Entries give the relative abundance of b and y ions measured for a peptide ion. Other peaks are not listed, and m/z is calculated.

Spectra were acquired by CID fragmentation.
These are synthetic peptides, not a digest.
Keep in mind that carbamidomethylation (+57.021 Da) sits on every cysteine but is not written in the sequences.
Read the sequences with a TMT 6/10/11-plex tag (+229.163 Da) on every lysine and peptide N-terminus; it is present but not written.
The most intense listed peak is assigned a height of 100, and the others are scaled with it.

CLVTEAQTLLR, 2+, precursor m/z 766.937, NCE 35
288.20	3	y2
315.70	1	y5 2+
390.20	73	b1
401.29	6	y3
502.33	9	y4
503.28	64	b2
602.35	81	b3
630.39	11	y5
701.43	92	y6
703.40	31	b4
830.47	22	y7
832.44	79	b5
903.48	36	b6
931.52	100	y8
1030.59	78	y9
1031.54	65	b7
1132.59	20	b8
1143.67	64	y10
1245.67	15	b9
1358.76	23	b10

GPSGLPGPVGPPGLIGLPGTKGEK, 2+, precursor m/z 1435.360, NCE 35
471.28	3	b3
528.30	9	b4
562.34	4	y3
641.38	38	b5
738.43	2	b6
795.46	9	b7
892.51	2	b8
911.56	5	y14 2+
919.60	5	y4
940.07	6	y15 2+
991.58	30	b9
1020.65	4	y5
1038.14	6	y17 2+
1048.60	24	b10
1066.65	2	y18 2+
1077.67	3	y6
1115.17	58	y19 2+
1145.65	3	b11
1154.69	5	b21 2+
1171.71	3	y20 2+
1174.72	100	y7
1200.22	4	y21 2+
1247.73	4	b23 2+
1287.80	6	y8
1292.27	15	y23 2+
1299.73	3	b13
1344.83	42	y9
1412.81	13	b14
1457.91	13	y10
1525.89	25	b15
1570.99	2	y11
1582.92	11	b16
1628.01	6	y12
1696.00	61	b17
1725.07	12	y13
1822.12	32	y14
1850.07	2	b19
1879.14	50	y15
1951.12	2	b20
1978.21	1	y16

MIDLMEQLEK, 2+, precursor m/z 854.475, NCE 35
361.21	19	b1
376.28	24	y1
474.29	14	b2
505.32	15	y2
589.32	100	b3
618.40	17	y3
674.37	2	y9 2+
702.41	25	b4
746.46	20	y4
833.45	22	b5
875.50	19	y5
962.49	26	b6
1006.54	26	y6
1090.55	18	b7
1119.63	77	y7
1203.63	13	b8
1234.66	24	y8
1332.67	18	b9
1347.74	17	y9

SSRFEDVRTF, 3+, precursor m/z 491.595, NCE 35
166.09	2	y1
267.13	2	y2
280.67	4	b3 2+
404.23	1	b2
418.73	6	b5 2+
423.24	2	y3
476.24	100	b6 2+
522.30	35	y4
525.77	3	b7 2+
603.83	1	b8 2+
637.33	6	y5
654.35	2	b9 2+
766.37	2	y6
913.44	1	y7

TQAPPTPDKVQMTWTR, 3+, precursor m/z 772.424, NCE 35
331.22	6	b1
459.28	21	b2
462.25	2	y3
530.31	35	b3
563.29	3	y4
627.37	2	b4
639.86	100	y8 2+
694.33	3	y5
697.91	7	b9 2+
724.42	2	b5
745.90	26	y10 2+
747.44	10	b10 2+
796.43	4	y11 2+
811.47	9	b11 2+
822.39	6	y6
825.47	8	b6
844.95	12	y12 2+
876.99	6	b12 2+
893.48	91	y13 2+
921.46	4	y7
922.52	2	b7
927.51	8	b13 2+
929.00	18	y14 2+
993.03	7	y15 2+
1020.55	4	b14 2+
1037.55	22	b8
1071.08	13	b15 2+
1278.72	4	y8
1490.80	4	y10
1688.90	1	y12
1785.95	1	y13

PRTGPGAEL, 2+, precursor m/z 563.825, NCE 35
261.14	1	y2
321.20	2	b4 2+
327.22	1	b1
332.18	2	y3
369.73	2	b5 2+
389.20	9	y4
398.24	7	b6 2+
433.76	23	b7 2+
483.32	6	b2
486.26	12	y5
498.28	100	b8 2+
543.28	12	y6
584.37	2	b3
641.39	7	b4
644.33	2	y7
795.47	4	b6
800.43	1	y8
866.50	12	b7
995.55	5	b8

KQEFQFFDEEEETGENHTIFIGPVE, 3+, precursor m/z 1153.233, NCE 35
344.18	1	y3
401.20	7	y4
514.29	4	y5
560.33	1	b5 2+
633.87	3	b6 2+
661.36	6	y6
707.40	4	b7 2+
764.91	9	b8 2+
774.44	1	y7
829.43	6	b9 2+
844.53	2	b3
893.96	9	b10 2+
900.92	1	y16 2+
958.48	10	b11 2+
965.44	1	y17 2+
991.60	1	b4
1012.55	2	y9
1023.00	14	b12 2+
1073.52	12	b13 2+
1096.49	4	y19 2+
1102.03	2	b14 2+
1119.66	4	b5
1126.59	3	y10
1166.55	4	b15 2+
1223.58	5	b16 2+
1266.72	1	b6
1292.11	7	b17 2+
1312.65	4	y12
1342.63	3	b18 2+
1399.17	33	b19 2+
1413.79	3	b7
1472.71	15	b20 2+
1529.25	100	b21 2+
1542.74	1	y14
1557.76	26	b22 2+
1671.79	1	y15
1929.87	1	y17

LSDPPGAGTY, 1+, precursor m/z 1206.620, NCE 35
430.29	3	b2
545.31	95	b3
565.26	6	y6
642.37	2	b4
662.31	100	y7
777.34	1	y8
796.44	2	b6
867.48	8	b7
924.50	2	b8
1025.55	7	b9